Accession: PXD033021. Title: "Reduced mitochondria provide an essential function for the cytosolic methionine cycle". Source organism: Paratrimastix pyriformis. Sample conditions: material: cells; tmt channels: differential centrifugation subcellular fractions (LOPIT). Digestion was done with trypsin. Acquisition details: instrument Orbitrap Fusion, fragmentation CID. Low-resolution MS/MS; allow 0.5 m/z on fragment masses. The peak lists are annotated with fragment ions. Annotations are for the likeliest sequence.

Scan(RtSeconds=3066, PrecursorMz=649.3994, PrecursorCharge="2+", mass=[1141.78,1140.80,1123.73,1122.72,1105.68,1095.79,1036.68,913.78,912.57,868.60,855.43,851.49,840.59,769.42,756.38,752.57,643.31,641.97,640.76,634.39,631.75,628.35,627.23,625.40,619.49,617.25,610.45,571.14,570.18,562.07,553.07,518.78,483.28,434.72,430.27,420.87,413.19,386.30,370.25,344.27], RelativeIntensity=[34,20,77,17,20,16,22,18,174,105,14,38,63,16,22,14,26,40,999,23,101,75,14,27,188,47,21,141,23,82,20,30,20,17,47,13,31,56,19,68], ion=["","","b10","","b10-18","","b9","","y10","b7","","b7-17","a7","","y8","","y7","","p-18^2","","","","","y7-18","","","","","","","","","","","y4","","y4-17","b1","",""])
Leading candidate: (tmt)-RGVLGGVPASR (prob. 99%)
Modified residues: a TMT 6/10/11-plex tag on the N-terminus
Calculated mass: 1296.7829 Da
Mass error: +1.0 ppm
Bond coverage: 6 of 10
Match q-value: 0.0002
Measured neutral mass: 1296.784 Da
Stretches of unproven order: G2-V3, G5-V7, P8-A9